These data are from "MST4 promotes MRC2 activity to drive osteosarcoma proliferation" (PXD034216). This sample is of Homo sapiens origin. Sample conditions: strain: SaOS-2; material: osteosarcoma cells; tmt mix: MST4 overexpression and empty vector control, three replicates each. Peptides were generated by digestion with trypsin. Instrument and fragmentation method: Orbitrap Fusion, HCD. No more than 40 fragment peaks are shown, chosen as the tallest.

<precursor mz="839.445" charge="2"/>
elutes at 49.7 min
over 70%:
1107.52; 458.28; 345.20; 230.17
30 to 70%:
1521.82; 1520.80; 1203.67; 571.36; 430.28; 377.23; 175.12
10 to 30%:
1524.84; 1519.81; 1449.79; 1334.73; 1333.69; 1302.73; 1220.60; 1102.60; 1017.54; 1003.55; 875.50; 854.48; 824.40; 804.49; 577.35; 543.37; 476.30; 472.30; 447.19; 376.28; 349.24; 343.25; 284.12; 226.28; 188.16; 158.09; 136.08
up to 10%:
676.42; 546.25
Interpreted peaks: y1 at 175.12, y7 at 824.40, y10 at 1107.52, y11 at 1220.60, y12 at 1333.69, b1 at 345.20, b2 at 458.28, b3 at 571.36, b6 at 854.48, b7 at 1017.54, y1-NH3 at 158.09, a2 at 430.28, a3 at 543.37, int PGE at 284.12, int PGEY at 447.19, int PGEYV at 546.25, Y immonium at 136.08, intact tag at 230.17
First choice: [TMT6plex]-DLLPGEYVQMAGR (99%)
Mods: a TMT 6/10/11-plex tag on the N-terminus
Molecular formula: C71[13C]4H121N18[15N]O22S
Theoretical neutral mass: 1676.8759 Da
Matched intensity: 58%
Bonds covered: 6 of 12
Species: Homo sapiens
Residues the ladder does not order: P4-E6, V8-G12